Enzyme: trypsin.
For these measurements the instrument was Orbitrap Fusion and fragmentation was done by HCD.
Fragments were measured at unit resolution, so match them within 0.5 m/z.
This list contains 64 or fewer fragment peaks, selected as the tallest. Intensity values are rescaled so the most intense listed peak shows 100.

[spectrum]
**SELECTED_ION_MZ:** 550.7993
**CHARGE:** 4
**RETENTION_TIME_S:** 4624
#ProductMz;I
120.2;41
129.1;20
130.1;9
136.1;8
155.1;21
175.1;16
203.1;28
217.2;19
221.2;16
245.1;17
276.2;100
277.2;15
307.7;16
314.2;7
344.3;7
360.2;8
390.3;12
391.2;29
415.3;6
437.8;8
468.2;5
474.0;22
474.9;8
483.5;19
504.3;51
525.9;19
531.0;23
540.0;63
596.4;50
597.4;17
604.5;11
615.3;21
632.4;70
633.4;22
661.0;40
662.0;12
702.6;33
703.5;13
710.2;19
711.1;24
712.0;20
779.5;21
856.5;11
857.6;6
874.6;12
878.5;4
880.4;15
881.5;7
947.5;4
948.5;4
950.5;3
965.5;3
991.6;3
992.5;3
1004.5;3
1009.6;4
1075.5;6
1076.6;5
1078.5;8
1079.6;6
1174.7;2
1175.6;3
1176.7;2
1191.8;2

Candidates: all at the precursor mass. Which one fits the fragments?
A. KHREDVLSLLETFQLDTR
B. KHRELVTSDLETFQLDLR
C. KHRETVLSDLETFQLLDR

Result: A, KHREDVLSLLETFQLDTR.

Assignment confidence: 0.99
Peaks accounted for:
imm. F: 120.2
y1: 175.1
y2: 276.2
y6^2+: 390.3
y3: 391.2
b8^2+: 483.5
y4: 504.3
b9-H2O^2+: 531.0
b9^2+: 540.0
b10^2+: 596.4
y5-NH3: 615.3
y5: 632.4
y5 iso1: 633.4
b11^2+: 661.0
b12-H2O^2+: 702.6
y6: 779.5
b7: 878.5
y7: 880.4
y7 iso1: 881.5
b8-H2O: 947.5
b8-NH3: 948.5
b8: 965.5
y8-H2O: 991.6
b17-H2O^2+: 1004.5
y8: 1009.6
b10-NH3: 1174.7
b10: 1191.8